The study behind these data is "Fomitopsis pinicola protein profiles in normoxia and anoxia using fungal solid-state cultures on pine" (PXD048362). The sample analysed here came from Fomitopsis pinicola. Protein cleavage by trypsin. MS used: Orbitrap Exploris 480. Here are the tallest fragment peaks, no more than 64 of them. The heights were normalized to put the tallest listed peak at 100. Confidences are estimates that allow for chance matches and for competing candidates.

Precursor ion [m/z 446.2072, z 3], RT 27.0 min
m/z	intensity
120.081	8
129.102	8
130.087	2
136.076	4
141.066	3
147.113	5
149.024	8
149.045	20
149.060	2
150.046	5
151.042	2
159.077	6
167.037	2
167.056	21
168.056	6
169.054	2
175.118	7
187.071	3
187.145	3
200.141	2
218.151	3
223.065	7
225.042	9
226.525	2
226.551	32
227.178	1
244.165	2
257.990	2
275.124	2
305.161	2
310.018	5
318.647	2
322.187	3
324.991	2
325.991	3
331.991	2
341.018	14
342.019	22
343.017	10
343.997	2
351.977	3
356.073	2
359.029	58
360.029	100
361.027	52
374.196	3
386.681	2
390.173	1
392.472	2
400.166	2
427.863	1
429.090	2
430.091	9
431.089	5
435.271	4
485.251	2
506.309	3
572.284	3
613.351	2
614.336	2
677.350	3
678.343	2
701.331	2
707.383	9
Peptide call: VHHFDESYFR [90%]
Monoisotopic mass: 1335.5996 Da
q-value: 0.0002
Precursor neutral mass: 1335.600 Da
Order not fixed by the main ion series: V1-H3, F4-D5
Interpreted peaks:
120.081	8	imm F
129.102	8	none
130.087	2	none
136.076	4	imm Y
141.066	3	none
147.113	5	none
149.024	8	none
149.045	20	none
149.060	2	none
150.046	5	none
151.042	2	none
159.077	6	none
167.037	2	none
167.056	21	none
168.056	6	none
169.054	2	none
175.118	7	y1
187.071	3	none
187.145	3	none
200.141	2	none
218.151	3	none
223.065	7	none
225.042	9	none
226.525	2	none
226.551	32	none
227.178	1	none
244.165	2	none
257.990	2	none
275.124	2	none
305.161	2	y2-NH3
310.018	5	none
318.647	2	b5++
322.187	3	y2
324.991	2	none
325.991	3	none
331.991	2	none
341.018	14	none
342.019	22	none
343.017	10	none
343.997	2	none
351.977	3	none
356.073	2	none
359.029	58	none
360.029	100	none
361.027	52	none
374.196	3	b3
386.681	2	none
390.173	1	none
392.472	2	none
400.166	2	y6-NH3++
427.863	1	none
429.090	2	none
430.091	9	none
431.089	5	none
435.271	4	none
485.251	2	y3
506.309	3	none
572.284	3	y4
613.351	2	none
614.336	2	none
677.350	3	none
678.343	2	none
701.331	2	y5
707.383	9	none